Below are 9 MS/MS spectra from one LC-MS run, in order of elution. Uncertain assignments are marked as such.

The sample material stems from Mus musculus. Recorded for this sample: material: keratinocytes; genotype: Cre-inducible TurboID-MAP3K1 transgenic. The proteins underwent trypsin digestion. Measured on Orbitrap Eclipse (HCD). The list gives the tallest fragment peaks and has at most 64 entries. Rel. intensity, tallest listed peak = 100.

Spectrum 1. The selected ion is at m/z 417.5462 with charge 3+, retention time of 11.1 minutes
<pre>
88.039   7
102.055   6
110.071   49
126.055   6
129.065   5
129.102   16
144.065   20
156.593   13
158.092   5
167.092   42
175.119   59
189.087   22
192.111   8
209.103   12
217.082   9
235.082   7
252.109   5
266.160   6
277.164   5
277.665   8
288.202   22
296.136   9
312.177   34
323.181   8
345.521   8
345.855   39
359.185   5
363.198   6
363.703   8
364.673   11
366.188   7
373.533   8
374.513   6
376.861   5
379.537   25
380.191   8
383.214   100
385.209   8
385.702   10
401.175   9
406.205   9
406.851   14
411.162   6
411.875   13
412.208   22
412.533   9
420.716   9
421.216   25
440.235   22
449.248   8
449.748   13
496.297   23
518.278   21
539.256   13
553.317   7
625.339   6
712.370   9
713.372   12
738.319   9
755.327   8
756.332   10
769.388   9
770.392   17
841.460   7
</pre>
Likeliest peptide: DTH[+57.0215]KSEIAHR
Chance of being right: 0.40
Could also be: DTHK[+57.0215]SEIAHR 0.20; [+57.0215]-DTHKSEIAHR 0.10; anything else 0.30
Positional isomers that this scan does not fully resolve.
Precursor neutral mass: 1249.617 Da
What each peak is for the first candidate: 88.039 a1, 102.055 E immonium, 110.071 H immonium, 156.593 y2^2+, 158.092 y1-NH3, 175.119 y1, 189.087 a2, 192.111 y3^2+, 209.103 internal AH, 217.082 b2, 296.136 internal TH[+57.0215], 312.177 y2, 323.181 internal H[+57.0215]K, 345.521 y8^3+, 366.188 y3-NH3, 383.214 y3, 411.162 b3, 496.297 y4, 539.256 b4, 625.339 y5, 712.370 y6, 755.327 b6

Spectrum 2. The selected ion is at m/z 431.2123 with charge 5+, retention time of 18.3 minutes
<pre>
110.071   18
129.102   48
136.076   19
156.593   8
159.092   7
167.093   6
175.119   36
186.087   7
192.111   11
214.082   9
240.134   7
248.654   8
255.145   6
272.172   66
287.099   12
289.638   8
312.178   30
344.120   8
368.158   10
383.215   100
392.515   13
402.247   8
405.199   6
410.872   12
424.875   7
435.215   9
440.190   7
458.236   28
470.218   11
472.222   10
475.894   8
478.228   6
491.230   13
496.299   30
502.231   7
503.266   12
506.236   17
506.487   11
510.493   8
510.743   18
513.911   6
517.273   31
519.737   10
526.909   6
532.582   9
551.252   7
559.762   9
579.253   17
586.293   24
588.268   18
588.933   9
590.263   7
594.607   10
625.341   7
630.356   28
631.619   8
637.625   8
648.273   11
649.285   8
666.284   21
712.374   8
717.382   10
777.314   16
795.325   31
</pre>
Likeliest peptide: IKEWYEKHGNSH[+57.0215]QGEPR
Chance of being right: 0.45
Could also be: [+57.0215]-IKEWYEKHGNSHQGEPR 0.15; IKEWYEKH[+57.0215]GNSHQGEPR 0.10; anything else 0.30
Positional isomers that this scan does not fully resolve.
Precursor neutral mass: 2151.025 Da
What each peak is for the first candidate: 110.071 H immonium, 136.076 Y immonium, 159.092 W immonium, 175.119 y1, 255.145 y2-NH3, 272.172 y2, 392.515 y10^3+, 435.215 y11^3+, 458.236 y4, 478.228 y12^3+, 491.230 y8^2+, 519.737 y9^2+, 532.582 y13^3+, 586.293 y5, 588.268 y10^2+, 594.607 y14^3+, 637.625 y15^3+

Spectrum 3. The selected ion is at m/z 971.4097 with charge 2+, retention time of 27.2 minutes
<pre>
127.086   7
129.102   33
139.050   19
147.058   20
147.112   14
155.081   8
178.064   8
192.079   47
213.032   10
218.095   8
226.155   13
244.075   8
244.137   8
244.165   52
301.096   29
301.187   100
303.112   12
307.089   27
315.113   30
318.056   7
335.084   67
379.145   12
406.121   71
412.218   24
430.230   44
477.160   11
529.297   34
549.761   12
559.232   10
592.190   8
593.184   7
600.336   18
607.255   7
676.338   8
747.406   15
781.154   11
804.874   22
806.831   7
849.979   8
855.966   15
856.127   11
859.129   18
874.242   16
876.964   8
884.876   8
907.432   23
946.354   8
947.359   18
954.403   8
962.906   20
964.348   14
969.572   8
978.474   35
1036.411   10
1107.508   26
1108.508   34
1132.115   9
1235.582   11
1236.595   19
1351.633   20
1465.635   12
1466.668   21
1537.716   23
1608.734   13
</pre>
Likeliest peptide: C[+71.0371]C[+57.0215]AADDKEAC[+57.0215]FAVEGPK
Chance of being right: 0.90
Modifications: propionamide on C1, carbamidomethylation on C2 and carbamidomethylation on C10 | Chemical formula: C79H124N22O29S3 | Precursor mass error: -0.9 ppm | Matched intensity: 59% | Bond coverage: 14 of 16 | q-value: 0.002 | Protein match: Albumin (ALB, P02769) | Organism: Bos taurus | Precursor neutral mass: 1940.805 Da
What each peak is: 127.086 internal GP-CO, 129.102 y1-H2O, 147.058 a1, 147.112 y1, 155.081 internal GP, 226.155 y2-H2O, 244.165 y2, 301.187 y3, 303.112 internal C[+57.0215]AA, 307.089 a2, 335.084 b2, 379.145 internal AC[+57.0215]F, 406.121 b3, 412.218 y4-H2O, 430.230 y4, 477.160 b4, 529.297 y5, 592.190 b5, 600.336 y6, 747.406 y7, 907.432 y8, 946.354 b8-H2O, 962.906 parent-NH3^2+, 964.348 b8, 978.474 y9, 1107.508 y10, 1108.508 y10 M+1

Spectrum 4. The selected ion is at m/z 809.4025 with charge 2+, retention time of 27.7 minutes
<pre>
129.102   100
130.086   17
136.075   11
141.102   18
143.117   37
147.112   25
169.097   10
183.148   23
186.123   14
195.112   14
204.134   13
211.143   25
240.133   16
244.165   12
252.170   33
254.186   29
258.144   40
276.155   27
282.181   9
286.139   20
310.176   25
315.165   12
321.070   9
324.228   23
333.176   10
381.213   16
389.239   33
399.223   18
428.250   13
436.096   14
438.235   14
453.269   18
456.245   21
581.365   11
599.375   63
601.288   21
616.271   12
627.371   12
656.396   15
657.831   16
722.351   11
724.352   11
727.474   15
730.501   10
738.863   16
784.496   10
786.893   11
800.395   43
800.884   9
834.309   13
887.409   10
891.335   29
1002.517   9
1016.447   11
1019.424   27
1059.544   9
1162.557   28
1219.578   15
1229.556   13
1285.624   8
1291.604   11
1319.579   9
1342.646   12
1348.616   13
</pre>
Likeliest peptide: KELENMC[+57.0215]NPIIT[+27.9949]K
Chance of being right: 0.40
Could also be: anything else 0.60
Precursor neutral mass: 1616.790 Da
What each peak is: 129.102 y1-H2O, 130.086 y1-NH3, 147.112 y1, 240.133 b2-H2O, 258.144 b2, 276.155 y2, 324.228 internal PII, 389.239 y3, 453.269 internal PIIT[+27.9949], 581.365 y5-H2O, 599.375 y5, 800.395 parent-H2O^2+, 800.884 parent-NH3^2+, 1019.424 b8, 1229.556 b10, 1342.646 b11

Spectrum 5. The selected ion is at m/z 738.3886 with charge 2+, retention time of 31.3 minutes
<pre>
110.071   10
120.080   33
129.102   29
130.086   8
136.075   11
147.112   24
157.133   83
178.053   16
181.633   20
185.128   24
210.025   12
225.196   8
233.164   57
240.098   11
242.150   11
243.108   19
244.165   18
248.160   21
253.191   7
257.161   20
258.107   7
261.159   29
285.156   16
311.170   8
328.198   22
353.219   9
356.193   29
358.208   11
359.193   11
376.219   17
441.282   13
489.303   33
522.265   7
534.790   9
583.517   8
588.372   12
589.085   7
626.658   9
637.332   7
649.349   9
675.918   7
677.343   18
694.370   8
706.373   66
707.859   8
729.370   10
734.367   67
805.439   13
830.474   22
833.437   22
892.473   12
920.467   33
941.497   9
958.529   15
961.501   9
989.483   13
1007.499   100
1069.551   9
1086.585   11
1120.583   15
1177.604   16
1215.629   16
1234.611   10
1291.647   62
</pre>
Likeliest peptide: AIGGGLS[+27.9949]SVGGGSSTIK
Chance of being right: 0.20
Could also be: AIGGGLSS[+27.9949]VGGGSSTIK 0.20; AIGGGLSSVGGGS[+27.9949]STIK 0.20; AIGGGLSSVGGGSS[+27.9949]TIK 0.20; anything else 0.20
Positional isomers that this scan does not fully resolve.
Precursor neutral mass: 1474.763 Da
What each peak is for the first candidate: 129.102 y1-H2O, 130.086 y1-NH3, 147.112 y1, 157.133 a2, 185.128 b2, 242.150 b3, 285.156 internal IGGG, 328.198 a5, 356.193 b5, 649.349 y7, 706.373 y8, 805.439 y9, 892.473 y10, 989.483 y11-H2O, 1007.499 y11, 1120.583 y12, 1177.604 y13, 1291.647 y15

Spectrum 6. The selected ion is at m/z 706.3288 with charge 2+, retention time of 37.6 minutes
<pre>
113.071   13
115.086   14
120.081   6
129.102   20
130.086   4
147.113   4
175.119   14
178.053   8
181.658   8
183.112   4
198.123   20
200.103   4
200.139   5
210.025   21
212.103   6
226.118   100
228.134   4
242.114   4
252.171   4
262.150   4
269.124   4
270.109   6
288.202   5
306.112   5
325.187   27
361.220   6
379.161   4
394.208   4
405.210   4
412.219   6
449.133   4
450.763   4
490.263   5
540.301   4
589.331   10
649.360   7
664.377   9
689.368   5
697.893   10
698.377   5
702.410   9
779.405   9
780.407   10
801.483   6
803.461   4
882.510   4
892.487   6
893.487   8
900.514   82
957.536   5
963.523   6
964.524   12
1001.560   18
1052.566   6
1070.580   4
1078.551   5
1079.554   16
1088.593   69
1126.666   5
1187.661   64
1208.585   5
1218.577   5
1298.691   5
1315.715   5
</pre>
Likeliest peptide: M[+15.9949]E[+57.0215]DALDNYVIR
Chance of being right: 0.25
Could also be: [+57.0215]-M[+15.9949]EDALDNYVIR 0.15; anything else 0.60
Positional isomers that this scan does not fully resolve.
Precursor neutral mass: 1410.643 Da
What each peak is for the first candidate: 175.119 y1, 270.109 b2-CH4SO, 288.202 y2, 306.112 a2, 449.133 b3, 664.377 y5, 779.405 y6, 892.487 y7, 963.523 y8, 1078.551 y9

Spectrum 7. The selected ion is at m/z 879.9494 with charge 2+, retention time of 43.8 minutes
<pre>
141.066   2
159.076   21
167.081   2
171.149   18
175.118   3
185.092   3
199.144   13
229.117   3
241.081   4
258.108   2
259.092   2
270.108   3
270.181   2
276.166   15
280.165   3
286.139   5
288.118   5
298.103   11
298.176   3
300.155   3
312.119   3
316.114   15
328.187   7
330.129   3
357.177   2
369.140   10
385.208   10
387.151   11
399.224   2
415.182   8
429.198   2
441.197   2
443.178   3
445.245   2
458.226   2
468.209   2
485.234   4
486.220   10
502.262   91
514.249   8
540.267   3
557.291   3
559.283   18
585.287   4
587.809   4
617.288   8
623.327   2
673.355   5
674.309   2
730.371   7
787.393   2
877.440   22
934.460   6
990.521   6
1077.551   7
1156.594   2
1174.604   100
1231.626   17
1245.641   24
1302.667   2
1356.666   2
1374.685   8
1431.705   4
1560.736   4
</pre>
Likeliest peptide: VVE[+57.0215]EAPSIFLDPETR
Chance of being right: 0.60
Could also be: VVEE[+57.0215]APSIFLDPETR 0.15; anything else 0.25
Positional isomers that this scan does not fully resolve.
Precursor neutral mass: 1757.884 Da
What each peak is for the first candidate: 167.081 internal PS-H2O, 171.149 a2, 175.118 y1, 185.092 internal PS, 199.144 b2, 229.117 internal LD, 276.166 y2, 280.165 internal PSI-H2O, 286.139 internal VE[+57.0215], 288.118 internal E[+57.0215]E-CO, 298.103 internal E[+57.0215]E-H2O, 298.176 internal PSI, 316.114 internal E[+57.0215]E, 369.140 internal E[+57.0215]EA-H2O, 385.208 b3, 387.151 internal E[+57.0215]EA, 415.182 internal VE[+57.0215]E, 443.178 internal DPET, 445.245 internal PSIF, 485.234 y4-NH3, 486.220 internal VE[+57.0215]EA, 502.262 y4, 514.249 b4, 557.291 a5, 585.287 b5, 587.809 y10^2+, 617.288 y5, 623.327 y11^2+, 673.355 internal PSIFLD, 730.371 y6, 877.440 y7, 990.521 y8, 1077.551 y9, 1156.594 y10-H2O, 1174.604 y10, 1245.641 y11, 1356.666 y12-H2O, 1374.685 y12, 1560.736 y13

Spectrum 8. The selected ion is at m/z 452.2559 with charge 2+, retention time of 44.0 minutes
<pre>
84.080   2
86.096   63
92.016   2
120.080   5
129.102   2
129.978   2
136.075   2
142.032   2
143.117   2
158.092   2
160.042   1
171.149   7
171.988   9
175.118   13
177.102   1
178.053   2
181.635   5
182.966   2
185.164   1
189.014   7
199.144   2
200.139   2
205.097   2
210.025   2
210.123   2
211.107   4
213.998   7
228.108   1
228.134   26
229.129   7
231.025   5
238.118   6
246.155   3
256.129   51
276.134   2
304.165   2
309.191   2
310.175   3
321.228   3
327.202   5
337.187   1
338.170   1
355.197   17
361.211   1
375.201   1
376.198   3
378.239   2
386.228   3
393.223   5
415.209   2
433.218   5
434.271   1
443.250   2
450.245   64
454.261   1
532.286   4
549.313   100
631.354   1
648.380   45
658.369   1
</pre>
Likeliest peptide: [+27.9949]-NIVVGFAR
Chance of being right: 0.80
Could also be: anything else 0.20
Precursor neutral mass: 902.497 Da
What each peak is: 86.096 L/I immonium, 120.080 F immonium, 158.092 y1-NH3, 171.149 internal VV-CO, 175.118 y1, 177.102 internal GF-CO, 199.144 internal VV, 205.097 internal GF, 228.134 a2, 229.129 y2-NH3, 238.118 b2-H2O, 246.155 y2, 256.129 b2, 276.134 internal GFA, 304.165 internal VGF, 327.202 a3, 337.187 b3-H2O, 338.170 b3-NH3, 355.197 b3, 375.201 internal VGFA, 376.198 y3-NH3, 393.223 y3, 433.218 y4-NH3, 443.250 parent-H2O^2+, 450.245 y4, 454.261 b4, 532.286 y5-NH3, 549.313 y5, 631.354 y6-NH3, 648.380 y6

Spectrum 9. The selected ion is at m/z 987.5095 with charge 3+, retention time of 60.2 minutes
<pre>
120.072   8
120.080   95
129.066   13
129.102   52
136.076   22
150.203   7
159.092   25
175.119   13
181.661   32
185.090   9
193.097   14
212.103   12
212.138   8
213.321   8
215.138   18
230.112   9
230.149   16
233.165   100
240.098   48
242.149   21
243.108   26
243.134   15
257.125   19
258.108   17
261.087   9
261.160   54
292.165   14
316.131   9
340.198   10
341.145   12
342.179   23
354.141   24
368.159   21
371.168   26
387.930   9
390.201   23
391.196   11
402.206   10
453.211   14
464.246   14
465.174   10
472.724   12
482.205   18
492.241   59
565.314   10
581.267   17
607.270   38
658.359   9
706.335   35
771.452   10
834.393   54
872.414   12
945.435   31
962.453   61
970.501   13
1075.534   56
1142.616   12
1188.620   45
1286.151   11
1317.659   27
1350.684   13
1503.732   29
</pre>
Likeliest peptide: FLEQQNQVLQTKWELLQQVDTS[+27.9949]TR
Chance of being right: 0.50
Could also be: FLEQQNQVLQTKWELLQQVDTST[+27.9949]R 0.30; FLEQQNQVLQTKWELLQQVDT[+27.9949]STR 0.05
Positional isomers that this scan does not fully resolve.
Protein match: Keratin, type II cytoskeletal 1 (KRT1, P04264) | Organism: Homo sapiens | Precursor neutral mass: 2959.507 Da
What each peak is for the first candidate: 120.080 F immonium, 159.092 W immonium, 175.119 y1, 212.103 internal QT-H2O, 212.138 internal TK-H2O, 215.138 internal LE-CO, 230.112 internal QT, 230.149 internal TK, 233.165 a2, 240.098 internal EQ-H2O, 242.149 internal LQ, 243.108 internal QN, 243.134 internal LE, 257.125 internal QQ, 258.108 internal EQ, 261.160 b2, 316.131 internal WE, 342.179 internal NQV, 371.168 internal QQN, 390.201 b3, 391.196 y3, 472.724 y8-H2O^2+, 492.241 y4, 607.270 y5, 706.335 y6, 834.393 y7, 945.435 y8-NH3, 962.453 y8, 1075.534 y9, 1188.620 y10, 1286.151 y21^2+, 1317.659 y11, 1350.684 y22^2+, 1503.732 y12